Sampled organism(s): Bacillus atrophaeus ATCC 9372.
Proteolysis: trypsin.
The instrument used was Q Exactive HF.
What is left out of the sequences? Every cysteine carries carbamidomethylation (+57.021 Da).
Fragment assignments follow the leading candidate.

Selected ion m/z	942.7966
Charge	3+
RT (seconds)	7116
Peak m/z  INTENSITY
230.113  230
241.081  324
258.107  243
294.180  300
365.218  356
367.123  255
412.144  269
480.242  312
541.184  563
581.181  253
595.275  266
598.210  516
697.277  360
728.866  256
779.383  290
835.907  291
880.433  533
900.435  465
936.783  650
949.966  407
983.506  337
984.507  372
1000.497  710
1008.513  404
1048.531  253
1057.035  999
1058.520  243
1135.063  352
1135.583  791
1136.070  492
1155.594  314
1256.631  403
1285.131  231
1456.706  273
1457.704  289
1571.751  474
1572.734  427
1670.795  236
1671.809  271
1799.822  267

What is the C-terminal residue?
K, lysine.

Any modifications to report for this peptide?
Modifications to report: none.

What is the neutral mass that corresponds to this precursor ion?
Multiplying (m/z − 1.00728) by 3 gives a neutral mass of 2825.368 Da.

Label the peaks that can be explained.
a2 (230.113) | b2-17 (241.081) | b2 (258.107) | y2 (294.180) | y3 (365.218) | b4-17 (412.144) | y4 (480.242) | b5-17 (541.184) | y5 (595.275) | b6-17 (598.210) | b7-17 (697.277) | y13(2+) (728.866) | y7 (779.383) | y15(2+) (835.907) | y8 (880.433) | y16(2+) (900.435) | prec-18(3+) (936.783) | y17(2+) (949.966) | y18(2+) (1000.497) | y9 (1008.513) | y19-17(2+) (1048.531) | y19(2+) (1057.035) | y21(2+) (1135.063) | y10 (1155.594) | y11 (1256.631) | y24(2+) (1285.131) | y13 (1456.706) | y13+i (1457.704) | y14 (1571.751) | y15 (1670.795) | y15+i (1671.809)

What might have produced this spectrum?
  QEGNEGVLTVEVDAETFKTALDDAFK 0.99